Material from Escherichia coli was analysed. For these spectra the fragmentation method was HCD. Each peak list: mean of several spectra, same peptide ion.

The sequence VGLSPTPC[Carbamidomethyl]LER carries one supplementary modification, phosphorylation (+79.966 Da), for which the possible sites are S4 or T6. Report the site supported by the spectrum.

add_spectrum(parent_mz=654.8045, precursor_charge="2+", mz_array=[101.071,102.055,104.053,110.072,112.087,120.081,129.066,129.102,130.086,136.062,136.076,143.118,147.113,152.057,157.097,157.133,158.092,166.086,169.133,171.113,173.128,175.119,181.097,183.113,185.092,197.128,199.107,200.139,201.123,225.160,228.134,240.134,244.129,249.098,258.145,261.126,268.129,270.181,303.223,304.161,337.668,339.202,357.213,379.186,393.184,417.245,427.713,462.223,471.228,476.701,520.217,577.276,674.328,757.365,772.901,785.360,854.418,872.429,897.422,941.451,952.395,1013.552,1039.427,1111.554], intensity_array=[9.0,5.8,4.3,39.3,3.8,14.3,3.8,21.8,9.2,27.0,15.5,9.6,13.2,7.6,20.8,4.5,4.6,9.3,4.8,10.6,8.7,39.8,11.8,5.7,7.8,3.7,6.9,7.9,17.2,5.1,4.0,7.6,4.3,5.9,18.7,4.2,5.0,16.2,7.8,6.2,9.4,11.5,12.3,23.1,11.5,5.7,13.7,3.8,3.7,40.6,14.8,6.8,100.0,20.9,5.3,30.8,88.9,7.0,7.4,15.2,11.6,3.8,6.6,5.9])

VGLSPT[Phospho]PC[Carbamidomethyl]LER, with T6 as the site. What is seen for b(4) at 357.213, y(7)++ at 476.701 and y(7) at 952.395 fits T6 and does not fit S4.

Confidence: secure, 99%
Annotation:
ion	m/z
y(1)	175.119
y(2)	304.161
y(3)	417.245
y(4)	577.276
y(5)	674.328
y(5)++	337.668
y(7)	952.395
y(7)++	476.701
y(8)	1039.427
y(8)++	520.217
b(2)	157.097
b(3)	270.181
b(4)	357.213
y(1)-NH3	158.092
y(6)-H3PO4	757.365
y(6)-H3PO4++	379.186
y(7)-H3PO4	854.418
y(7)-H3PO4++	427.713
y(8)-H3PO4	941.451
y(8)-H3PO4++	471.228
y(10)-H3PO4	1111.554
b(4)-H2O	339.202
a(2)	129.102
int(GL-CO)	143.118
int(GL)	171.113
int(LS-CO)	173.128
int(LS-H2O)	183.113
int(SP)	185.092
int(LS)	201.123
int(GLS-H2O)	240.134
int(GLS)	258.145
imm(E)	102.055
imm(R-NH3)	112.087